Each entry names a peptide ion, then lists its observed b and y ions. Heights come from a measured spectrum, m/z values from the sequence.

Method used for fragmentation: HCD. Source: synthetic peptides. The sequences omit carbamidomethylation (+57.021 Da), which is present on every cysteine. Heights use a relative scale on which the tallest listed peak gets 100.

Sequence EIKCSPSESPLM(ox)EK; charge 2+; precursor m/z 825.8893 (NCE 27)
147.113 [7] <y1>
243.134 [7] <b2>
276.155 [7] <y2>
371.229 [10] <b3>
423.191 [10] <y3>
517.247 [7] <y9^2+>
531.260 [27] <b4>
618.292 [20] <b5>
633.328 [23] <y5>
704.826 [100] <y12^2+>
720.360 [23] <y6>
761.368 [27] <y13^2+>
849.402 [3] <y7>
931.419 [7] <b8>
936.434 [7] <y8>
1018.451 [7] <b9>
1033.487 [60] <y9>
1120.519 [43] <y10>
1280.550 [47] <y11>
1408.645 [7] <y12>

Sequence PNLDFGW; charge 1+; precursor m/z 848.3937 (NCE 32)
205.097 [8] <y1>
212.103 [100] <b2>
262.119 [13] <y2>
325.187 [32] <b3>
409.187 [5] <y3>
440.214 [84] <b4>
587.282 [17] <b5>
637.298 [3] <y5>
644.304 [7] <b6>

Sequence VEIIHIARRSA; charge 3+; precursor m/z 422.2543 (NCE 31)
229.118 [17] <b2>
333.188 [3] <y3>
342.202 [1] <b3>
405.738 [14] <y7^2+>
462.280 [28] <y8^2+>
518.822 [100] <y9^2+>
560.326 [22] <y5>
583.344 [88] <y10^2+>

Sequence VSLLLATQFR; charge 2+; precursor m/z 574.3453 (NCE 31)
175.119 [5] <y1>
187.108 [13] <b2>
300.192 [21] <b3>
322.187 [5] <y2>
413.276 [14] <b4>
424.753 [3] <y7^2+>
450.246 [7] <y3>
526.360 [3] <b5>
551.294 [35] <y4>
622.331 [85] <y5>
735.415 [100] <y6>
848.499 [49] <y7>
961.583 [14] <y8>
1048.615 [16] <y9>

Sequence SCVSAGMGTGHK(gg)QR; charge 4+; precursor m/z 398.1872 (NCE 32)
175.119 [14] <y1>
228.130 [2] <y4^3+>
248.070 [33] <b2>
280.819 [2] <y6^3+>
303.178 [23] <y2>
341.691 [44] <y4^2+>
347.138 [13] <b3>
370.202 [35] <y5^2+>
420.725 [29] <y6^2+>
434.170 [13] <b4>
449.236 [100] <y7^2+>
505.208 [2] <b5>
514.756 [20] <y8^2+>
543.267 [18] <y9^2+>
545.315 [56] <y3>
562.229 [7] <b6>
578.786 [2] <y10^2+>
622.302 [3] <y11^2+>
682.374 [18] <y4>
739.396 [35] <y5>
840.443 [3] <y6>
897.465 [14] <y7>

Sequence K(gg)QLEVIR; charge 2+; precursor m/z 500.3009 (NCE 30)
175.119 [24] <y1>
288.203 [12] <y2>
371.204 [14] <b2>
387.271 [17] <y3>
484.288 [6] <b3>
516.314 [30] <y4>
613.330 [4] <b4>
629.398 [100] <y5>
712.399 [4] <b5>
757.457 [35] <y6>
825.483 [6] <b6>

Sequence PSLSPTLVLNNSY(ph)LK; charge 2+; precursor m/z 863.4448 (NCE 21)
147.113 [10] <y1>
185.092 [10] <b2>
260.197 [7] <y2>
298.176 [22] <b3>
385.208 [86] <b4>
482.261 [3] <b5>
503.227 [3] <y3>
583.309 [7] <b6>
590.259 [7] <y4>
671.344 [19] <y11^2+>
696.393 [31] <b7>
704.302 [15] <y5>
714.860 [21] <y12^2+>
771.402 [20] <y13^2+>
795.461 [47] <b8>
814.918 [8] <y14^2+>
818.344 [37] <y6>
908.545 [22] <b9>
931.428 [65] <y7>
1022.588 [7] <b10>
1030.497 [37] <y8>
1143.581 [8] <y9>
1244.629 [8] <y10>
1341.681 [100] <y11>
1428.713 [25] <y12>
1466.693 [6] <b13>
1579.777 [7] <b14>

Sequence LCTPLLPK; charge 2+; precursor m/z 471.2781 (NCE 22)
147.113 [1] <y1>
244.166 [30] <y2>
274.122 [65] <b2>
284.197 [2] <y5^2+>
357.250 [4] <y3>
375.170 [11] <b3>
414.736 [18] <y7^2+>
470.334 [1] <y4>
567.386 [35] <y5>
585.307 [4] <b5>
668.434 [100] <y6>
698.391 [6] <b6>
828.465 [25] <y7>

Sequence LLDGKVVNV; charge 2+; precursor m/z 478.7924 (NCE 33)
118.086 [17] <y1>
227.175 [58] <b2>
232.129 [31] <y2>
331.198 [7] <y3>
342.202 [9] <b3>
399.224 [3] <b4>
422.250 [1] <y8^2+>
430.266 [6] <y4>
527.319 [11] <b5>
558.361 [7] <y5>
615.382 [30] <y6>
626.387 [22] <b6>
725.456 [14] <b7>
730.409 [100] <y7>
839.499 [6] <b8>
843.493 [27] <y8>

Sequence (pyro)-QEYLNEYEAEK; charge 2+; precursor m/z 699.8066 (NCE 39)
147.113 [92] <y1>
241.082 [25] <b2>
276.155 [46] <y2>
347.193 [100] <y3>
404.145 [57] <b3>
476.235 [51] <y4>
517.229 [8] <b4>
639.298 [58] <y5>
760.315 [10] <b6>
768.341 [28] <y6>
882.384 [61] <y7>
995.468 [13] <y8>

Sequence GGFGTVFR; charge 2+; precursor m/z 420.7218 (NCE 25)
115.050 [3] <b2>
175.119 [8] <y1>
261.655 [1] <y4^2+>
262.119 [9] <b3>
319.140 [5] <b4>
322.187 [28] <y2>
363.700 [14] <y6^2+>
420.188 [3] <b5>
421.256 [25] <y3>
522.303 [29] <y4>
579.325 [100] <y5>
726.393 [8] <y6>

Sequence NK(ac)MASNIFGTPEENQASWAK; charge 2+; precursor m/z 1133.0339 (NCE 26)
218.150 [3] <y2>
285.156 [54] <b2>
404.229 [8] <y3>
416.196 [28] <b3>
487.233 [20] <b4>
491.261 [10] <y4>
562.298 [8] <y5>
574.265 [6] <b5>
688.308 [12] <b6>
789.383 [2] <y14^2+>
801.392 [36] <b7>
804.400 [8] <y7>
948.461 [4] <b8>
1106.530 [14] <b10>
1159.538 [100] <y10>
1260.585 [11] <y11>
1317.607 [49] <y12>
1464.675 [70] <y13>
1577.759 [16] <y14>
1778.834 [12] <y16>
1849.871 [4] <y17>